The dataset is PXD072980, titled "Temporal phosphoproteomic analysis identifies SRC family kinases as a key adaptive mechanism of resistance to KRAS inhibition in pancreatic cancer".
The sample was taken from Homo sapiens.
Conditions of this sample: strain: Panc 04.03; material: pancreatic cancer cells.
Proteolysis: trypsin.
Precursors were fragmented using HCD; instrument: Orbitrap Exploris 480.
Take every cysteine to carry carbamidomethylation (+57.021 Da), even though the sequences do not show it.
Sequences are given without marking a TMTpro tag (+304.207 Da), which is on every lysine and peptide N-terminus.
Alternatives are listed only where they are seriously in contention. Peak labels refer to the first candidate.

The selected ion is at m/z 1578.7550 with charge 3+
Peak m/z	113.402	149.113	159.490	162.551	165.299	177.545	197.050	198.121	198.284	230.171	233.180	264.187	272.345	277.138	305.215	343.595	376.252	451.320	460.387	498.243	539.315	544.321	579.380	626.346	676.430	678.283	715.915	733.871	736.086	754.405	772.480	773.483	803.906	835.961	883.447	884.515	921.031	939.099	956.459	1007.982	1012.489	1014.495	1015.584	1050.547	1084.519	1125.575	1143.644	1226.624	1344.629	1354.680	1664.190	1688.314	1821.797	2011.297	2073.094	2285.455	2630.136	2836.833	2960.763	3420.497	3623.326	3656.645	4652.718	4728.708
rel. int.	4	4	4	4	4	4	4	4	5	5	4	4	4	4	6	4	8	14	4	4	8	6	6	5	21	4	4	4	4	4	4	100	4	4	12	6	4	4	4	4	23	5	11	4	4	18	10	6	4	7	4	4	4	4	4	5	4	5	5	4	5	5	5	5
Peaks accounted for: 451.320 y1 | 579.380 y2 | 676.430 y3 | 773.483 y4 | 1015.584 y6 | 1143.644 y7 | 376.252 b1 | 539.315 b2 | 626.346 b3 | 754.405 b4 | 883.447 b5 | 1012.489 b6 | 1125.575 b7 | 1226.624 b8 | 1354.680 b9 | 884.515 y5-NH3 | 305.215 intact tag
Potential peptides:
- AYSQEEITQGFEETGDTLYAPY(ph)STHFQLQNQPPQK (40%)
- AYSQEEITQGFEETGDTLY(ph)APYSTHFQLQNQPPQK (35%)
- something else (25%)